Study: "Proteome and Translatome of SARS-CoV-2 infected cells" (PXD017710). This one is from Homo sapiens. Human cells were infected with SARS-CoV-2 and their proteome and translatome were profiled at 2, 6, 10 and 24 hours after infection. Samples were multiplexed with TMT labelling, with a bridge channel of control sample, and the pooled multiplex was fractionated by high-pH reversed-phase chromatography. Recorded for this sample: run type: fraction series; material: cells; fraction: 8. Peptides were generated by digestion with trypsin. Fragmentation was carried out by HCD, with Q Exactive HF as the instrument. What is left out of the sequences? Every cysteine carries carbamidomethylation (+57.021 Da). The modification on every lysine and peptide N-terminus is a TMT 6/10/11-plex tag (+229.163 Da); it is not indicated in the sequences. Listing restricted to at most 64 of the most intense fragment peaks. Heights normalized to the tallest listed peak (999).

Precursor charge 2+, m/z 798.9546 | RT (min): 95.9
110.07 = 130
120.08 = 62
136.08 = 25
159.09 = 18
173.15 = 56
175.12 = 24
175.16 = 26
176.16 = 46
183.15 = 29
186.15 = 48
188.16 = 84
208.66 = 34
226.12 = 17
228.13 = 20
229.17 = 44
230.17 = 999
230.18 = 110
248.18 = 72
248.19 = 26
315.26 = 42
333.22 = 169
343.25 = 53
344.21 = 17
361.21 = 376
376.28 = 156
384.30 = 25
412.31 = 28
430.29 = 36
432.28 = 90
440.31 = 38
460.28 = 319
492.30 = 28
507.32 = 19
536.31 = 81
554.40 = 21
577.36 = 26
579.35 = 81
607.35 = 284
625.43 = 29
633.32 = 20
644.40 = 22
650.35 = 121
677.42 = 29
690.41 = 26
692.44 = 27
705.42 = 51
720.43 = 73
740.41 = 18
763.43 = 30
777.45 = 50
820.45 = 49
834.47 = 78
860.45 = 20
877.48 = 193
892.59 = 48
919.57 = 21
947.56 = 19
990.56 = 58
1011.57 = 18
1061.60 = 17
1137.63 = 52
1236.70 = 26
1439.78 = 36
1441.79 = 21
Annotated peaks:
imm(F) 120.08
IN internal 228.13
cleaved tag 230.17
a1 333.22
b1 361.21
y1 376.28
a2 432.28
b2 460.28
y2 536.31
a3 579.35
b3 607.35
y3-NH3 633.32
y3 650.35
a4 692.44
b4 720.43
y4 763.43
b5 777.45
y5 820.45
b6 834.47
y6-NH3 860.45
y6 877.48
a7 919.57
b7 947.56
y7 990.56
b8 1061.60
y8 1137.63
y9 1236.70
Hits:
1. MVFIGGINCK, probability 99%
PTMs: only the fixed ones
Formula: C66[13C]8H123N15[15N]2O17S2
Theoretical neutral mass: 1595.8933 Da
Intensity explained: 71%
Bond coverage: 9 of 9
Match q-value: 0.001
Protein: UDP-glucuronosyltransferase 1A6 (UGT1A6, P19224)
Species: Homo sapiens
Neutral mass: 1595.895 Da
Specificity: one end was not made by the enzyme
Order not fixed by the main ion series: none